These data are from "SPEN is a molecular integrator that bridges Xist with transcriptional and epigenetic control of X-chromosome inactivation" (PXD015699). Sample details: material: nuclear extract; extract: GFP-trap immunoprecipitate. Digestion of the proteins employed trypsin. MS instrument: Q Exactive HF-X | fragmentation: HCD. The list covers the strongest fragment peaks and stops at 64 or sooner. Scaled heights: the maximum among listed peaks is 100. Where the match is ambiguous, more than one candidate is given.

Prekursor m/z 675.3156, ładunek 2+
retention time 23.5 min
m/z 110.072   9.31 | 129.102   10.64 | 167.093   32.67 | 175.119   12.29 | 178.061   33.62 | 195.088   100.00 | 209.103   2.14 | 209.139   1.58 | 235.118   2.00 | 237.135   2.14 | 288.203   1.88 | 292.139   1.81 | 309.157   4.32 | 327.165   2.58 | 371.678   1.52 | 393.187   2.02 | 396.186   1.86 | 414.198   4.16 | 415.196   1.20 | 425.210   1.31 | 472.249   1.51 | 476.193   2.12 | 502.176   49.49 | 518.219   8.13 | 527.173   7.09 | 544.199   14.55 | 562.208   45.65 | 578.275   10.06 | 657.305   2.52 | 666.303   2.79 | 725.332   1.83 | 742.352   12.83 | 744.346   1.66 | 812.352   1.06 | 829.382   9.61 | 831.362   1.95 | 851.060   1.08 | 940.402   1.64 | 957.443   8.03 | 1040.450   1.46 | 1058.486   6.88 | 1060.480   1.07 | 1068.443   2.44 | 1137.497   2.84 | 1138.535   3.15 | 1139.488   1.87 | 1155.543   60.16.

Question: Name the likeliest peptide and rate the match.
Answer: GHPTQSPGYSYR
Posterior probability: 99%

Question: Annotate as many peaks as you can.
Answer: [(110.072, "imm H"), (167.093, "a(2)"), (175.119, "y(1)"), (195.088, "b(2)"), (235.118, "HP internal"), (292.139, "b(3)"), (309.157, "PTQ-H2O internal"), (327.165, "PTQ internal"), (371.678, "y(6)(2+)"), (393.187, "b(4)"), (414.198, "PTQS internal"), (415.196, "y(7)(2+)"), (425.210, "y(3)"), (578.275, "y(10)(2+)"), (666.303, "precursor-H2O(2+)"), (725.332, "y(6)-NH3"), (742.352, "y(6)"), (744.346, "b(8)-H2O"), (812.352, "y(7)-NH3"), (829.382, "y(7)"), (957.443, "y(8)"), (1058.486, "y(9)"), (1155.543, "y(10)")]